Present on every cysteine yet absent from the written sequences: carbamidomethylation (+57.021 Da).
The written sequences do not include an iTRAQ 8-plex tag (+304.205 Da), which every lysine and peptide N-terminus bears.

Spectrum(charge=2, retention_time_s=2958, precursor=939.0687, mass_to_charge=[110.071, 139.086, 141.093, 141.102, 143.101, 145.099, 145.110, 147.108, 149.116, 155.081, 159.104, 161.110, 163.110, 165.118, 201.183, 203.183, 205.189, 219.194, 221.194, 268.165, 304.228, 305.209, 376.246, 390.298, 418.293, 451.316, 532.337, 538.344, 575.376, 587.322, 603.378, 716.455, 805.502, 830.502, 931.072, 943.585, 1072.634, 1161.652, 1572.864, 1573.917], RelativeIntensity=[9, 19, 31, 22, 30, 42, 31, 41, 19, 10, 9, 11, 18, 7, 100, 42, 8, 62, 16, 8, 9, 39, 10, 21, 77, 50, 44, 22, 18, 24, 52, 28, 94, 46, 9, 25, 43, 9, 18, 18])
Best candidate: INALNLEPGLSK
P(correct): 99%
Formula: C70[13C]14H145N21[15N]2O24; Calculated monoisotopic mass: 1876.1243 Da; Precursor error: -0.8 ppm; Backbone bonds with an ion: 9 of 11; From protein: Uncharacterized protein (PCOR1329_LOCUS23611, A0ABN9RUF8); Location: 48-59
Annotated peaks:
451.32	y1
538.34	y2
805.50	y5
1161.65	y8
418.29	b1
532.34	b2
603.38	b3
716.46	b4
830.50	b5
943.59	b6
1072.63	b7
390.30	a1
575.38	a3
155.08	int. PG
268.17	int. PGL
305.21	cleaved tag

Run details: Taxon: Prorocentrum donghaiense. Trizol protein extraction, reduction/alkylation, trypsin digestion, C18 desalting, iTRAQ 8-plex labelling, high-pH reversed-phase fractionation, nano-LC-MS/MS on a Q Exactive. The enzyme used for digestion was trypsin. Setup: Q Exactive, HCD.